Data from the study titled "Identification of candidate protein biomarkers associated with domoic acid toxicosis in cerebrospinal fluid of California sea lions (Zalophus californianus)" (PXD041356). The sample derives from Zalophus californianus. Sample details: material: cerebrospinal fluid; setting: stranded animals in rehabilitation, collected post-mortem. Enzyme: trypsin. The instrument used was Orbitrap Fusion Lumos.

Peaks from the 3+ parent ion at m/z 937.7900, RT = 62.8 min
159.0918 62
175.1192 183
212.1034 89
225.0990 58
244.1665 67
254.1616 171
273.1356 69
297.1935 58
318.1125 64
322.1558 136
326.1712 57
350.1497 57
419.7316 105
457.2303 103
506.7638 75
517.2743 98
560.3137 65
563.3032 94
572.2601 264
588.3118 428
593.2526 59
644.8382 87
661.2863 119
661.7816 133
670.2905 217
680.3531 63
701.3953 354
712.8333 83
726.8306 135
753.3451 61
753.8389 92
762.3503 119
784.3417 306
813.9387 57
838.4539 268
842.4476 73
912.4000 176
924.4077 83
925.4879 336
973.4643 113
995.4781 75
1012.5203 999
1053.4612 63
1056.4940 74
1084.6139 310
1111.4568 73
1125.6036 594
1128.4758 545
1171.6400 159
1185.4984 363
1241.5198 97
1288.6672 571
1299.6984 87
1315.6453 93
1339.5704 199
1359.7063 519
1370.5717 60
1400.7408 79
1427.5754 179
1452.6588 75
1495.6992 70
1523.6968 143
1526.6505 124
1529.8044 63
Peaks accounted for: [(159.0918, "W immonium"), (175.1192, "y1"), (212.1034, "internal GPG"), (225.0990, "internal SH"), (273.1356, "a2"), (419.7316, "y7^2"), (457.2303, "b3"), (506.7638, "y9^2"), (517.2743, "y4"), (563.3032, "y10^2"), (572.2601, "b4"), (588.3118, "y5"), (593.2526, "b10^2"), (644.8382, "y11^2"), (661.2863, "b12-H2O^2"), (661.7816, "b12-NH3^2"), (670.2905, "b12^2"), (680.3531, "y12^2"), (701.3953, "y6"), (726.8306, "b13^2"), (753.3451, "b14-H2O^2"), (753.8389, "b14-NH3^2"), (762.3503, "b14^2"), (784.3417, "b6"), (813.9387, "y15^2"), (838.4539, "y7"), (842.4476, "y16^2"), (912.4000, "b7"), (925.4879, "y8"), (1012.5203, "y9"), (1111.4568, "b9-NH3"), (1125.6036, "y10"), (1128.4758, "b9"), (1185.4984, "b10"), (1288.6672, "y11"), (1339.5704, "b12"), (1359.7063, "y12"), (1452.6588, "b13"), (1495.6992, "a14"), (1523.6968, "b14"), (1529.8044, "y14")]
Top hit: NWRDPDQTDGPGLAYLSSHIANVER
Match probability: 99%
Error: +3.9 ppm
Share of listed intensity explained: 78%
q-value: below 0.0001
Protein match: Gelsolin (GSN, A0A6P9FCQ6)
Protein's organism: Zalophus californianus
Measured neutral mass: 2810.348 Da
Residues whose order the peaks leave open: N1-R3, P5-D6, T8-D9, N22-E24